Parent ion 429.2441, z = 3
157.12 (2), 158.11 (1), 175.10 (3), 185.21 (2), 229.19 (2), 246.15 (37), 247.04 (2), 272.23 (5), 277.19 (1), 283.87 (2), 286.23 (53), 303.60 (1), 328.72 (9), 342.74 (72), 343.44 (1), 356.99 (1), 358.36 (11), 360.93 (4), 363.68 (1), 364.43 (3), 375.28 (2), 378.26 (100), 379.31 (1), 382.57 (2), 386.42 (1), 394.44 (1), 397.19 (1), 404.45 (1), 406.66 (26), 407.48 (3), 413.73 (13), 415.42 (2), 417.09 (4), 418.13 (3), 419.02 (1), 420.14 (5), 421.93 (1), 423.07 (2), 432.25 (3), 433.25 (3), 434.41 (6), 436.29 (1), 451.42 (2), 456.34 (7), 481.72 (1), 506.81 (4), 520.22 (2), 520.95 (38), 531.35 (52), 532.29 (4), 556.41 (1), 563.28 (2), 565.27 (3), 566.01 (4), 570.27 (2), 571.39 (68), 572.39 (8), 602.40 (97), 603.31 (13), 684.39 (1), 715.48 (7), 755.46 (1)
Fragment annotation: y1 +R at 175.10, y2 +A at 246.15, y4 +GE at 432.25, y5 +V at 531.35, y6 +A at 602.40, y7 +I at 715.48, y7^2+ at 358.36, b1 +(tmtpro)-E at 434.41, b2 +H at 571.39, b2^2+ at 286.23, b3^2+ +I at 342.74, b4^2+ +A at 378.26, b6^2+ +VG at 456.34, b7^2+ +E at 520.95, y1-H2O at 157.12, y2-NH3 at 229.19, y5 isotope at 532.29, b2 isotope at 572.39, y6 isotope at 603.31
Proposed peptides: {"(tmtpro)-EHIAVGEAR": 0.99}
Modified residues: a TMTpro tag on the N-terminus | Formula: C49[13C]7H93N15[15N]2O17 | Calculated monoisotopic mass: 1284.7111 Da | Matched intensity: 81% | Bond coverage: 8 of 8 | Observed mass: 1284.710 Da | Order taken from the database: none

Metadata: The sample under study is from Streptomyces venezuelae. Sample conditions: strain: NRRL B-65442; material: mycelium from agar colonies; time: 5 days; mixed channels: wild type and mtrA deletion, each on MYM agar and R2YE agar; genome: NZ_CP018074.1. Proteolysis was carried out with trypsin. The spectra come from Orbitrap Eclipse, and fragmentation was by CID. Fragment tolerance: 0.5 m/z.